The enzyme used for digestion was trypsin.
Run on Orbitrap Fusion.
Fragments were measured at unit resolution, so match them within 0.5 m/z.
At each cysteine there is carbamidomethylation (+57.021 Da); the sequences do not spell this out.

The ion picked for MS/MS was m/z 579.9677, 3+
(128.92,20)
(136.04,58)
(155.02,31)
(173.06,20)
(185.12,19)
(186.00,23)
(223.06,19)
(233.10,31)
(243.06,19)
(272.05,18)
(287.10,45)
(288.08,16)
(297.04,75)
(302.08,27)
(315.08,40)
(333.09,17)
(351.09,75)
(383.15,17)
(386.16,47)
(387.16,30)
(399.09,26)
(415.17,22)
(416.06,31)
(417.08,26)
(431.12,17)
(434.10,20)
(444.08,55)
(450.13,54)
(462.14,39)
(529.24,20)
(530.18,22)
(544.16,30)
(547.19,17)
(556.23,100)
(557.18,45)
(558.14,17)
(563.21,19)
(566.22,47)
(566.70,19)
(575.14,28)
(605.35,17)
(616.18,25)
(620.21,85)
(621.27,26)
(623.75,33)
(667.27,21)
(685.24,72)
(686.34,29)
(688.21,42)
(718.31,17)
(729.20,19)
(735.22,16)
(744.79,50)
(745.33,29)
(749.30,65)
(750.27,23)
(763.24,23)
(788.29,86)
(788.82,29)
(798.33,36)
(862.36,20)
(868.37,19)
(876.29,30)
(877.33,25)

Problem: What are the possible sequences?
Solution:
#1 EGQFIPGFIEGIVGM(ox)K (99%)

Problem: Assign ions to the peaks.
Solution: 351.09 y3; 450.13 y4; 563.21 y5; 620.21 y6; 749.30 y7; 862.36 y8; 315.08 b3; 462.14 b4; 575.14 b5; 729.20 b7; 876.29 b8; 333.09 y3-H2O; 297.04 b3-H2O; 444.08 b4-H2O; 287.10 a3; 434.10 a4; 547.19 a5; 621.27 y6 isotope; 750.27 y7 isotope

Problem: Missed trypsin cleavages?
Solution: The peptide contains none.

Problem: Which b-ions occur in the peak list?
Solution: b3, b4, b5, b7 and b8.